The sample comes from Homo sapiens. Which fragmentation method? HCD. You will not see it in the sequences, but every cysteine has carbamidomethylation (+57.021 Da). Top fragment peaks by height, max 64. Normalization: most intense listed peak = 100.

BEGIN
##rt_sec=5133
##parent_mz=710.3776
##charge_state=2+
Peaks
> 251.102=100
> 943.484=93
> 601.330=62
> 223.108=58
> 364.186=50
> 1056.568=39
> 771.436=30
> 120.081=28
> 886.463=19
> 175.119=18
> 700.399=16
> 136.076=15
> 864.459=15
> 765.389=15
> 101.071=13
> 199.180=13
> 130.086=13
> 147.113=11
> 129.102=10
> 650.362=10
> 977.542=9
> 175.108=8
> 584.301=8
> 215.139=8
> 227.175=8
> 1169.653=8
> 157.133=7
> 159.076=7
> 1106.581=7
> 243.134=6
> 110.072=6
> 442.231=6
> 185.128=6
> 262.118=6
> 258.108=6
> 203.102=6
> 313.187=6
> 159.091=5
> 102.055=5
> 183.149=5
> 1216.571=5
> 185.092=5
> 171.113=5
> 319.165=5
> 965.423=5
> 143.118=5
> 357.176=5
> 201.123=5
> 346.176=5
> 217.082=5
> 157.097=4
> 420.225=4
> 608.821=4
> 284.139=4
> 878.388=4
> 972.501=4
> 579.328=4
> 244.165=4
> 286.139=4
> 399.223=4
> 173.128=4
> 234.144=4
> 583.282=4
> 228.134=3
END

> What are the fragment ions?
102.06 [immonium E] | 136.08 [immonium Y] | 143.12 [LG-CO internal] | 171.11 [LG internal] | 173.13 [TV-CO internal] | 175.12 [y1] | 199.18 [LL-CO internal] | 201.12 [TV internal] | 223.11 [a2] | 227.18 [LL internal] | 251.10 [b2] | 286.14 [LGD internal] | 346.18 [b3-H2O] | 357.18 [LGDA internal] | 364.19 [b3] | 399.22 [LLGD internal] | 584.30 [y5-NH3] | 601.33 [y5] | 700.40 [y6] | 771.44 [y7] | 886.46 [y8] | 943.48 [y9] | 1056.57 [y10] | 1169.65 [y11]

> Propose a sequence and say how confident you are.
1. SYLLGDAVPTVER - 99%

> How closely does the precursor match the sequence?
A theoretical m/z of 710.3775 puts the error at +0.1 ppm.